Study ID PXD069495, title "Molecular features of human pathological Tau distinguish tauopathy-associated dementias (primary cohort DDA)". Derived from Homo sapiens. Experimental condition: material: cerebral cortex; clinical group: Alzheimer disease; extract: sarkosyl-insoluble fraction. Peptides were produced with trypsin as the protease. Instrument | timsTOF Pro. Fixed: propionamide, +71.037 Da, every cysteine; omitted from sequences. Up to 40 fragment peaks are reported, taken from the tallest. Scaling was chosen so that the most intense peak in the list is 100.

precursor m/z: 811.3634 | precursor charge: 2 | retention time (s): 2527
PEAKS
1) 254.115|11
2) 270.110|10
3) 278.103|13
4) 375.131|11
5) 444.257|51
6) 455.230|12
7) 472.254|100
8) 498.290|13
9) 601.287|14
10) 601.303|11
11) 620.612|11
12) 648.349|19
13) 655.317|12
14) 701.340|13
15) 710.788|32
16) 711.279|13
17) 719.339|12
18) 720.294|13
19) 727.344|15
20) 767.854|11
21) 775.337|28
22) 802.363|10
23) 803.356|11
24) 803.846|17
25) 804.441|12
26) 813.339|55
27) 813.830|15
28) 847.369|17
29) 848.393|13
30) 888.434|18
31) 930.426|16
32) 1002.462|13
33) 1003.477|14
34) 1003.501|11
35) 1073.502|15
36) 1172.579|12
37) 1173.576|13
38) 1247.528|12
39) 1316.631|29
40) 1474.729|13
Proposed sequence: CMGSGLNLCEPNNK 99%
Elemental formula: C64H108N20O23S3 | Error: +4.0 ppm | Bonds covered: 8 of 13 | Species: Homo sapiens | Order not shown by the fragments: C1-M2, G3-S4, G5-L6, N12-K14
Explained peaks:
472.254: y4
1316.631: y12
775.337: y6
888.434: y7
847.369: b8
601.287: y5
1002.462: y8
1173.576: y10+i
278.103: a2
1172.579: y10
455.230: y4-NH3
1247.528: b11
802.363: prec-H2O^2